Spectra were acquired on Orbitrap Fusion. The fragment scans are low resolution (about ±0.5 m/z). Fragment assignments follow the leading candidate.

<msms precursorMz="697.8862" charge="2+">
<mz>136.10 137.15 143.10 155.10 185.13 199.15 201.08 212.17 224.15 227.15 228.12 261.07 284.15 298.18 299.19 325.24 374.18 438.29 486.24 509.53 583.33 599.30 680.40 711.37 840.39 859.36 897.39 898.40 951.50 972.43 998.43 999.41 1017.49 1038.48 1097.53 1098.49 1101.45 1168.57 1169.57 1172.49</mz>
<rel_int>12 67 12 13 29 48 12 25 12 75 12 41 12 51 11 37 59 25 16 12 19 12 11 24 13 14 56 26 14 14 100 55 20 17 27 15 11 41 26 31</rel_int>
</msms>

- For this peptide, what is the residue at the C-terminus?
  R, that is, arginine.

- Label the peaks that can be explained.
  y1 +R(+10.01) at 185.13, y5 at 583.33, y6 +Q at 711.37, y7 +E at 840.39, y8 +G at 897.39, y9 +T at 998.43, y10 +V at 1097.53, y11 +A at 1168.57, b2 +LL at 227.15, b3 +A at 298.18, a2 at 199.15, y8 13C at 898.40, y9 13C at 999.41, y10 13C at 1098.49, y11 13C at 1169.57

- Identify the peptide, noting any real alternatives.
  * LLAVTGEQAQQAR(+10.01) (near certain, 99%)